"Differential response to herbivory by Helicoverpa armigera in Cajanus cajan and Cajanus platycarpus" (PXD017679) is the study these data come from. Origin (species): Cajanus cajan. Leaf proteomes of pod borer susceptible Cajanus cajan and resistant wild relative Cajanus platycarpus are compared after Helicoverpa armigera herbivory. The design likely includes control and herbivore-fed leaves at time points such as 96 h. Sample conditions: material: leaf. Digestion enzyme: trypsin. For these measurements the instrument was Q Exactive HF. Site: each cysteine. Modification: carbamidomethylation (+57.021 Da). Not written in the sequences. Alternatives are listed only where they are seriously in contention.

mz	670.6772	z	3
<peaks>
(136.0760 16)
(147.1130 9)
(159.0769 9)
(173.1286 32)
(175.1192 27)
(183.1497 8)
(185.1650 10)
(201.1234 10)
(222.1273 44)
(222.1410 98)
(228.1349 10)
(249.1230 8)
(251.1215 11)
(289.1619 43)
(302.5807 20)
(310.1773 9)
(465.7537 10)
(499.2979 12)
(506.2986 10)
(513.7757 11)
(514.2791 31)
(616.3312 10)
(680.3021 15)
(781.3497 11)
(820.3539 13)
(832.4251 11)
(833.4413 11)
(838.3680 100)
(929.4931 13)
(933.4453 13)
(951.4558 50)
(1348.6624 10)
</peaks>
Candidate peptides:
1. LSTASAIASGTVLGTFEDNR (confidence 90%)
PTMs: none; Theoretical neutral mass: 2009.0065 Da; Mass error: +1.6 ppm; Matched intensity: 49%; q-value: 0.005; Source protein: Leucine aminopeptidase 1 (KK1_031097, A0A151RXM3); Residues the ladder does not order: L1-S2, T3-V12, F16-D18
Fragment annotation:
* 159.0769 = internal-AS
* 173.1286 = a2
* 175.1192 = y1
* 201.1234 = b2
* 249.1230 = internal-TF
* 289.1619 = y2
* 680.3021 = y5
* 781.3497 = y6
* 820.3539 = y7-H2O
* 838.3680 = y7
* 933.4453 = y8-H2O
* 951.4558 = y8
* 1348.6624 = y13-H2O